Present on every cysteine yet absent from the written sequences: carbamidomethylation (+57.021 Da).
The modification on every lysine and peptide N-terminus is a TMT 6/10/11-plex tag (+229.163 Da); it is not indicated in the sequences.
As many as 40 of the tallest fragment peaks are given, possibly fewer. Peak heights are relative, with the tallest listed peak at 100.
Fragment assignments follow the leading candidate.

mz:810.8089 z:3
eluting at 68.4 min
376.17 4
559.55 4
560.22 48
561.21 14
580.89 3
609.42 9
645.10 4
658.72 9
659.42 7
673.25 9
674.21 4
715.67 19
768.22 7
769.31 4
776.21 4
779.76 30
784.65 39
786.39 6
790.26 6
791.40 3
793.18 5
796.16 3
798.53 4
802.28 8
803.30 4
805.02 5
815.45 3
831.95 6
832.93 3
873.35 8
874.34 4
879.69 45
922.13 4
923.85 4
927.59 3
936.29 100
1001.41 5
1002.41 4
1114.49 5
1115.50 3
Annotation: b17++ at 936.29; y3+ at 560.22; b16++ at 879.69; b14++ at 779.76; b13++ at 715.67; y3+ M+1 at 561.21; y4+ at 673.25; b11++ at 609.42; b12++ at 658.72; y5+ at 802.28; y6+ at 873.35; b6+ at 768.22; y14++ at 831.95; y7+ at 1001.41; y8+ at 1114.49; y5+ M+1 at 803.30; b6+ M+1 at 769.31; y6+ M+1 at 874.34; y7+ M+1 at 1002.41; y1+ at 376.17; y4+ M+1 at 674.21; b10++ at 580.89; y8+ M+1 at 1115.50
Possible identities:
1) TGLGPLPGTHGVLQAEIPSK 0.99
Formula: C104[13C]8H186N26[15N]2O31
Explained intensity: 77%
Cleavages seen: 10 of 19
Residues whose order the peaks leave open: T1-L6, P7-H10, P18-S19

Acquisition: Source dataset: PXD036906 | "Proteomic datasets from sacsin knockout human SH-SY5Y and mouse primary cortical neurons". Species: Mus musculus. Protein digestion was performed with trypsin. Ion dissociation was performed by CID. MS2 resolution: low (0.5 m/z tolerance).